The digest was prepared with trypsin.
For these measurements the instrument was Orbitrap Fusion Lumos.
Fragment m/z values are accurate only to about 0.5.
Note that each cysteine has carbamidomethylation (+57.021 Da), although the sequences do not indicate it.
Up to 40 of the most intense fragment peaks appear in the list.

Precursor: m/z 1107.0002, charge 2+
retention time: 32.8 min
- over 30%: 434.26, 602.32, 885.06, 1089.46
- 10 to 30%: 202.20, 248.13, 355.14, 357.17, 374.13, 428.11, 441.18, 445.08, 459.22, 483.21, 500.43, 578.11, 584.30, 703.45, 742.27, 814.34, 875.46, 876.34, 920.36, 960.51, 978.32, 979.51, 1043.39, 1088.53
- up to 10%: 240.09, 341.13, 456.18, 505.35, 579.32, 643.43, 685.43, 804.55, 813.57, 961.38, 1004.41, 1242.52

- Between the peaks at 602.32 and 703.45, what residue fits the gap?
  Taking the difference yields 101.13, in agreement with threonine (T), residue mass 101.05.

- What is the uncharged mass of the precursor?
  Computed: 2211.986 Da. Method: (m/z − 1.00728) × 2.

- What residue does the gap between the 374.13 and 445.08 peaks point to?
  Measured gap 70.95 versus residue mass 71.04: a match to alanine (A).

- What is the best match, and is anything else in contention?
  * NSGDAPAATEGHTEATTPAGETK: high, 99%

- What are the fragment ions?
  602.32  y_6
434.26  y_4
885.06  y_18++
248.13  y_2
703.45  y_7
445.08  b_5
374.13  b_4
875.46  y_9
920.36  y_19++
584.30  y_6-H2O
357.17  b_4-NH3
1088.53  y_11-NH3
876.34  y_9 isotope
428.11  b_5-NH3
202.20  b_2
505.35  y_5
804.55  y_8
1004.41  y_10
685.43  y_7-H2O
1242.52  y_12

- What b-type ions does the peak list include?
  b2, b4 and b5.

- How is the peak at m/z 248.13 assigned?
  That's y_2 at m/z 248.13, in other words the last 2 residues (TK), charge 1+.

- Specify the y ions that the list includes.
  y2, y4, y5, y6, y7, y8, y9, y10, y12, y18 and y19.

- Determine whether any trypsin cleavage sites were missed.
  Missed cleavages: none.